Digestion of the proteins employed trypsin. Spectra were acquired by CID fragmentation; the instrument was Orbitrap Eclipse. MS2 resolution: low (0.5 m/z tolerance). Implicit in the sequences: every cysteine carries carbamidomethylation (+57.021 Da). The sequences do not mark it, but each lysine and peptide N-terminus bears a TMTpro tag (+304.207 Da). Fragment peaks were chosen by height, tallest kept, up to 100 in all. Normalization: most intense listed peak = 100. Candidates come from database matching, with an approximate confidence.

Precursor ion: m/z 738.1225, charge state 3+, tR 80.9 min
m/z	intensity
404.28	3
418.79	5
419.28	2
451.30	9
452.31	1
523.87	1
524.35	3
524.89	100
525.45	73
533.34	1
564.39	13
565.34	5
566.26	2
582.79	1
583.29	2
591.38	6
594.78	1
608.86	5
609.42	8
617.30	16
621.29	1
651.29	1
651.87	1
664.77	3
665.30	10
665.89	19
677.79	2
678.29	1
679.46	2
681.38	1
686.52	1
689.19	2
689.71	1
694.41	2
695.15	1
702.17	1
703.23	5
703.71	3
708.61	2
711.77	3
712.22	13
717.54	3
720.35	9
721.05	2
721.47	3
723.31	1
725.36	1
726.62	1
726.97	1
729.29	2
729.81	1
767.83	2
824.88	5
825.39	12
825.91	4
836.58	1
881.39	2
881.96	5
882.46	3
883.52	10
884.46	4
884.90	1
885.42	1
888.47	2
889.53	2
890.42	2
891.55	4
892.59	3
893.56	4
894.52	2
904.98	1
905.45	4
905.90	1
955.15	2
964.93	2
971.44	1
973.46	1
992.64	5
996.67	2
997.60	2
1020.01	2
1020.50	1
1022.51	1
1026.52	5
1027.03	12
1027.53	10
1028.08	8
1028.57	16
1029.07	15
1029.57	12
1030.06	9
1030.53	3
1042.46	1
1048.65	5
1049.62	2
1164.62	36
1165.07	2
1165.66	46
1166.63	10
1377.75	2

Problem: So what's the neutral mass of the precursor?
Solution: It comes to 2211.346 Da, via (m/z − 1.00728) × 3.

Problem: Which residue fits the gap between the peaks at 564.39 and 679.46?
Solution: It works out to 115.07, which fits aspartate (D) (residue mass 115.03).

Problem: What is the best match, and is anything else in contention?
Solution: VKPDPALFGDLK
Posterior probability: 99%

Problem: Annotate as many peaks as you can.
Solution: 451.30: y1, 564.39: y2, 679.46: y3, 883.52: y5, 1164.62: y8, 404.28: b1, 418.79: b2 2+, 1048.65: b4, 524.89: b4 2+, 608.86: b6 2+, 665.89: b7 2+, 825.39: b10 2+, 452.31: y1 iso1, 565.34: y2 iso1, 884.46: y5 iso1, 1049.62: b4 iso1

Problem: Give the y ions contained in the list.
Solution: y1, y2, y3, y5 and y8.

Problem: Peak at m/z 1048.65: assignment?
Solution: Identity of m/z 1048.65: b4 - the first 4 residues (VKPD), charge 1+.

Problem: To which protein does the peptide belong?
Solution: DNA polymerase III subunit alpha (KY5_2042c, A0A291Q5I5), residues 1159 to 1170.

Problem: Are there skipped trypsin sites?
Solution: Missed cleavages: none.